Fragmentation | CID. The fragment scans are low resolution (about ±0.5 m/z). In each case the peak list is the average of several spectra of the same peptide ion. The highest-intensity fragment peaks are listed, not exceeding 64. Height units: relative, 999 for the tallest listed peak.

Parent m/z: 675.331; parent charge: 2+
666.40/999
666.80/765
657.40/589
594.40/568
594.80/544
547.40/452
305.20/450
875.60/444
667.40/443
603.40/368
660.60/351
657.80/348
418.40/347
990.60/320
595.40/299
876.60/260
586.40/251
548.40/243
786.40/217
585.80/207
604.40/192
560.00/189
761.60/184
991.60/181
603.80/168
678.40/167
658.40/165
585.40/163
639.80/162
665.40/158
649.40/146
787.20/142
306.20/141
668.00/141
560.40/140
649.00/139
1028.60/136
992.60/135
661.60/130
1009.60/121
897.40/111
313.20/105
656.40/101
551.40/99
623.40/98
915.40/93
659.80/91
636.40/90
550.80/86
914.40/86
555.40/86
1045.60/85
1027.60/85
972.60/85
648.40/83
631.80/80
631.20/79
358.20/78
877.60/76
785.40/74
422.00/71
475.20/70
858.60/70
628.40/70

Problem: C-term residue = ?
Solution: Lysine (K)

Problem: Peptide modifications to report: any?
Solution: No, nothing to report.

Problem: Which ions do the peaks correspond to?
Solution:
| m/z | ion |
|---|---|
| 305.20 | y3 |
| 418.40 | y4 |
| 475.20 | b5 |
| 547.40 | y5 |
| 560.00 | y10(2+) |
| 603.40 | y11(2+) |
| 660.60 | y6 |
| 661.60 | y6 iso1 |
| 666.40 | precursor-H2O(2+) |
| 761.60 | y7 |
| 785.40 | b8-H2O |
| 786.40 | b8-NH3 |
| 858.60 | y8-NH3 |
| 875.60 | y8 |
| 876.60 | y8 iso1 |
| 914.40 | b9-H2O |
| 915.40 | b9-NH3 |
| 972.60 | y9-H2O |
| 990.60 | y9 |
| 991.60 | y9 iso1 |
| 1027.60 | b10-H2O |
| 1028.60 | b10-NH3 |
| 1045.60 | b10 |

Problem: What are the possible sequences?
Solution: GSSQDNTIELSAK - very high